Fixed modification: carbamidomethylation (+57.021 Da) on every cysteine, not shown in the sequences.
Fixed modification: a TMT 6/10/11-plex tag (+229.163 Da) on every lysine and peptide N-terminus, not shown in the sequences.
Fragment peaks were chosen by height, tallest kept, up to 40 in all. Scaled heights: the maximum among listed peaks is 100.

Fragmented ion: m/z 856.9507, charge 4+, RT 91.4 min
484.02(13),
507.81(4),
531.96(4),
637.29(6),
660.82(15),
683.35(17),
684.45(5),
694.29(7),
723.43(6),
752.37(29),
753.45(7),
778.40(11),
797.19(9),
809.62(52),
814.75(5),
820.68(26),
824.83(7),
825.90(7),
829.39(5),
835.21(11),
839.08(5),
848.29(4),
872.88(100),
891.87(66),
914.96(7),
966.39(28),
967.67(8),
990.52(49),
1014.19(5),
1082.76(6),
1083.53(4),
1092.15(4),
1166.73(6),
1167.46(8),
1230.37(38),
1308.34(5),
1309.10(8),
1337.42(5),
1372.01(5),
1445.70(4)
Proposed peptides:
  GPTGPIGP[Oxidation]P[Oxidation]GPAGQP[Oxidation]GDKGEGGAP[Oxidation]GLP[Oxidation]GIAGPR | 0.20
  GPTGPIGPP[Oxidation]GP[Oxidation]AGQP[Oxidation]GDKGEGGAP[Oxidation]GLP[Oxidation]GIAGPR | 0.15
  something else | 0.65
Observed mass: 3423.774 Da
Peak assignments for the first candidate:
484.02(13) "y10^2",
507.81(4) "n/a",
531.96(4) "n/a",
637.29(6) "n/a",
660.82(15) "y19^3",
683.35(17) "y7",
684.45(5) "y7+i",
694.29(7) "n/a",
723.43(6) "n/a",
752.37(29) "b6",
753.45(7) "b6+i",
778.40(11) "y8-H2O or y23^3",
797.19(9) "n/a",
809.62(52) "b7",
814.75(5) "n/a",
820.68(26) "n/a",
824.83(7) "n/a",
825.90(7) "n/a",
829.39(5) "n/a",
835.21(11) "y25^3",
839.08(5) "y16-H2O^2",
848.29(4) "y16^2",
872.88(100) "y26^3",
891.87(66) "y27^3",
914.96(7) "n/a",
966.39(28) "y10",
967.67(8) "n/a",
990.52(49) "y19^2",
1014.19(5) "n/a",
1082.76(6) "n/a",
1083.53(4) "n/a",
1092.15(4) "n/a",
1166.73(6) "n/a",
1167.46(8) "y23^2",
1230.37(38) "b23^2",
1308.34(5) "n/a",
1309.10(8) "n/a",
1337.42(5) "n/a",
1372.01(5) "b26^2",
1445.70(4) "b14"

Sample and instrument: The sample is from Homo sapiens. Experimental condition: run type: fraction series; material: hiPSC-derived pancreatic endocrine cells and adult pancreatic islets (mixed in TMT pool); extract: basic pH reversed-phase peptide fraction. The proteins were cleaved with trypsin. Run on Orbitrap Fusion, fragmented with CID. Fragment tolerance: 0.5 m/z.